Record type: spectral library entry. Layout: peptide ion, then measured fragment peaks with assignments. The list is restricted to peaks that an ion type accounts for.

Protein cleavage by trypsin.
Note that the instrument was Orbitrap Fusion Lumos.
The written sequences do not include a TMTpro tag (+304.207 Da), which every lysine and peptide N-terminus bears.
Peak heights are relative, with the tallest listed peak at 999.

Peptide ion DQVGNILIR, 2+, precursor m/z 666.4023
pk 175.1186 328 y1
pk 271.1761 84 y2-NH3
pk 285.1541 25 internal-QVG
pk 288.2025 60 y2
pk 384.2610 39 y3-NH3
pk 401.2865 69 y3
pk 420.2412 277 b1
pk 514.3704 63 y4
pk 548.3002 185 b2
pk 611.3845 45 y5-NH3
pk 619.3722 32 a3
pk 628.4142 47 y5
pk 647.3678 124 b3
pk 657.3972 74 prec-H2O²⁺
pk 657.8892 62 prec-NH3²⁺
pk 685.4351 146 y6
pk 704.3878 84 b4
pk 784.5037 115 y7
pk 818.4318 533 b5
pk 895.5387 138 y8-NH3
pk 903.5197 50 a6
pk 912.5606 999 y8
pk 931.5157 307 b6
pk 1027.5808 95 b7-NH3
pk 1044.6001 174 b7
Chance of being right: 99%

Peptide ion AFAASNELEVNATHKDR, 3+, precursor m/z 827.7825
pk 175.1185 709 y1
pk 290.1468 194 y2
pk 305.2143 290 tag ion
pk 348.2570 173 a1
pk 376.2512 999 b1
pk 480.7804 185 y5²⁺
pk 523.3185 547 b2
pk 594.3580 781 b3
pk 622.8536 582 y8²⁺
pk 665.3943 576 b4
pk 687.3781 159 y9²⁺
pk 722.4504 231 y3
pk 734.4131 183 b5-H2O
pk 743.9165 304 y10²⁺
pk 752.4236 363 b5
pk 822.1086 793 prec-NH3³⁺
pk 859.5051 295 y4
pk 866.4702 259 b6
pk 908.9738 198 y13²⁺
pk 909.4756 290 y13²⁺ M+1
pk 960.5544 349 y5
pk 980.0127 236 y15²⁺
pk 980.5137 367 y15²⁺ M+1
pk 995.5131 563 b7
pk 1031.5881 297 y6
pk 1053.5439 403 y16²⁺
pk 1145.6350 716 y7
pk 1237.6351 377 b9
pk 1244.7098 524 y8
pk 1336.7006 153 b10
pk 1373.7441 488 y9
pk 1486.8287 221 y10
pk 1615.8870 158 y11
pk 1816.9413 219 y13
pk 1887.9795 136 y14
pk 1888.9865 230 y14 M+1
Chance of being right: 99%